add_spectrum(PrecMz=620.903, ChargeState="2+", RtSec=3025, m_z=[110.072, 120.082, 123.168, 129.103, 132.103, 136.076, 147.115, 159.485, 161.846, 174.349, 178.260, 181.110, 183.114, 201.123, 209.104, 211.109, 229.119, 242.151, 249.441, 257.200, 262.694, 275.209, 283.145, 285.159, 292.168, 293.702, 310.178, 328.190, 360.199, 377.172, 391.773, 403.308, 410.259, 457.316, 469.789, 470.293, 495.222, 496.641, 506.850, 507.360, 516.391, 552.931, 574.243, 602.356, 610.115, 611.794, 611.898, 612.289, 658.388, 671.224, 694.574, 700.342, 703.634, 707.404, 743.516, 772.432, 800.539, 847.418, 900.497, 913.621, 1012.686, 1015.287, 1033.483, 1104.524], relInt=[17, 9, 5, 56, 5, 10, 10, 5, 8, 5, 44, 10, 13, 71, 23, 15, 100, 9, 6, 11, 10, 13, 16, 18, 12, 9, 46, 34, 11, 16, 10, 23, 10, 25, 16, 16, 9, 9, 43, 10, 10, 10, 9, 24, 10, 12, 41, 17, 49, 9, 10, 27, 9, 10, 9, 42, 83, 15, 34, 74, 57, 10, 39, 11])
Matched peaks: y1-H2O (129.103), y1 (147.115), a2 (201.123), b2-H2O (211.109), b2 (229.119), y2-H2O (257.200), y2 (275.209), internal LGN (285.159), b3-H2O (310.178), b3 (328.190), y3 (403.308), y8²⁺ (457.316), y9²⁺ (506.850), y4 (516.391), parent-H2O²⁺ (611.898), b7-H2O (707.404), y6 (743.516), y7 (800.539), y8 (913.621), y9 (1012.686)
Proposed peptide: EVVLGNIIKKK, 0.99
Modifications: none
Molecular formula: C57H105N15O15
Monoisotopic mass: 1239.7915 Da
Matched intensity: 53%
Protein's organism: Homo sapiens
Observed mass: 1239.791 Da
Residues whose order the peaks leave open: E1-V2, N6-I7

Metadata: Sampled organism(s): Homo sapiens. Sample details: clinical group: acute myeloid leukemia; extract: HLA-bound peptides (immunoprecipitation). Digestion enzyme: none used. How were the ions fragmented? By HCD.